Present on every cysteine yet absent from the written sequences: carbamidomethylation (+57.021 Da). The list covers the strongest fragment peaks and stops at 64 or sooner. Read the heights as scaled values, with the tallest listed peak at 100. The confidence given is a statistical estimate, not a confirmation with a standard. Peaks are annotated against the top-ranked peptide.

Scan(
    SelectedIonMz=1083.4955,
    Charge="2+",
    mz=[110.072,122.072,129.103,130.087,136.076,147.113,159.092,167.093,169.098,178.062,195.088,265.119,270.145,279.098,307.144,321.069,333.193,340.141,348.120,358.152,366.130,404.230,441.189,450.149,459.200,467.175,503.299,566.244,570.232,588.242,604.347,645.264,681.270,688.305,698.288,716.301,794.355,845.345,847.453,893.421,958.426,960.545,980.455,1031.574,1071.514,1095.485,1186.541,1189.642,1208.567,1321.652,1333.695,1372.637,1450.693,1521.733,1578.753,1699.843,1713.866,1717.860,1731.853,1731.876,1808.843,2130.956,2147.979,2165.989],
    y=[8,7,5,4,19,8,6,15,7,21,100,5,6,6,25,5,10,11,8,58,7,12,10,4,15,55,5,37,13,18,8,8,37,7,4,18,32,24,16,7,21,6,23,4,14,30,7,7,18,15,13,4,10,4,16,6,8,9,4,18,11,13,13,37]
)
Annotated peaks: 147.113 (y1 +K); 307.144 (y2 +C); 467.175 (y3 +C); 566.244 (y4 +V); 681.270 (y5 +D); 794.355 (y6 +L); 893.421 (y7 +V); 980.455 (y8 +S); 1095.485 (y9 +D); 1208.567 (y10 +I); 1321.652 (y11 +L); 1450.693 (y12 +E); 1521.733 (y13 +A); 1578.753 (y14 +G); 1808.843 (y16 +TE); 195.088 (b2 +GH); 358.152 (b3 +Y); 459.200 (b4 +T); 588.242 (b5 +E); 645.264 (b6 +G); 716.301 (b7 +A); 845.345 (b8 +E); 958.426 (b9 +L); 1071.514 (b10 +I); 1186.541 (b11 +D); 1372.637 (b13 +SV); 129.103 (y1-H2O); 130.087 (y1-NH3); 450.149 (y3-NH3); 340.141 (b3-H2O); 441.189 (b4-H2O); 570.232 (b5-H2O); 698.288 (b7-H2O); 167.093 (a2); 688.305 (a7); 2165.989 (precursor); 265.119 (internal YT); 321.069 (internal CC); 110.072 (immonium H); 136.076 (immonium Y)
Putative peptide: GHYTEGAELIDSVLDVCCK [confident, 99%]
Chemical formula: C91H144N24O33S2 | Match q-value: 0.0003 | Protein: Tubulin beta chain (TB927.1.2330, Q4GYY6) | Precursor neutral mass: 2164.976 Da | Stretches of unproven order: G1-H2

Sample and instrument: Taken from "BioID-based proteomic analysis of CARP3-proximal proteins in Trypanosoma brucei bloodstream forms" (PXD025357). The analysed material came from Trypanosoma brucei. Conditions of this sample: material: cells; time: bloodstream form. Proteins were cut into peptides with trypsin. Acquisition was done on Q Exactive. Fragment peaks have been charge-reduced to 1+ wherever their charge could be determined.